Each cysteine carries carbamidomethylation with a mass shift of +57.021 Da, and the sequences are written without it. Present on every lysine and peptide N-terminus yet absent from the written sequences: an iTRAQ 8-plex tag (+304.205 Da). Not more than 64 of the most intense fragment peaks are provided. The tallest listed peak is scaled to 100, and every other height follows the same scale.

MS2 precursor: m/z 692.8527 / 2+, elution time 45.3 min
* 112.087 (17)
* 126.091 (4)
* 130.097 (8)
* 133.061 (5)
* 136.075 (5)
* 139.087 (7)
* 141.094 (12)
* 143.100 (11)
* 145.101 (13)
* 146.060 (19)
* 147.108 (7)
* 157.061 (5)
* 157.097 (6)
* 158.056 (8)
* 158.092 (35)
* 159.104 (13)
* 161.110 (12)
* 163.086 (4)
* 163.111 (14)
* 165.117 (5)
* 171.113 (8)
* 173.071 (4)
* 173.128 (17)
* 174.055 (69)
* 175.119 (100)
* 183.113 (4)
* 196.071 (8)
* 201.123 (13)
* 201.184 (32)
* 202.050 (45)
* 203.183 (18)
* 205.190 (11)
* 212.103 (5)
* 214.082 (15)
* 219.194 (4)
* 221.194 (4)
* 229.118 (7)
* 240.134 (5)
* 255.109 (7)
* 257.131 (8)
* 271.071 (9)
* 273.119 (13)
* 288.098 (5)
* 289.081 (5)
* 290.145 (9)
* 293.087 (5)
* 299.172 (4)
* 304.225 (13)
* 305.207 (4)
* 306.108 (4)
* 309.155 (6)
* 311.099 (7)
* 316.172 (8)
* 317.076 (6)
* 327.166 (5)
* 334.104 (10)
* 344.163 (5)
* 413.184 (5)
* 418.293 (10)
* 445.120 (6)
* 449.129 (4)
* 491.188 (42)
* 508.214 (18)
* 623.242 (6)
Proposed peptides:
1. LGSSLDW(diox)DR (0.90)
Elemental formula: C52[13C]7H93N16[15N]O21
Explained intensity: 32%
Precursor neutral mass: 1383.691 Da
Fragment matches: 112.087 R-NH3 immonium, 158.092 y1-NH3, 175.119 y1, 273.119 y2-NH3, 290.145 y2, 305.207 tag ion, 418.293 b1, 449.129 int DW(diox)D, 491.188 y3-NH3, 508.214 y3, 623.242 y4

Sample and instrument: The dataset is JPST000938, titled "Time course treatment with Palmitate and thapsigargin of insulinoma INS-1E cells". In terms of species, the sample is from Rattus rattus. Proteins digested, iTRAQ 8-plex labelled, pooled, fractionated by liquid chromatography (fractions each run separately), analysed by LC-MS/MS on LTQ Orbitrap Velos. Proteins were digested with trypsin. The instrument in this experiment was LTQ Orbitrap Velos; ions were fragmented by HCD.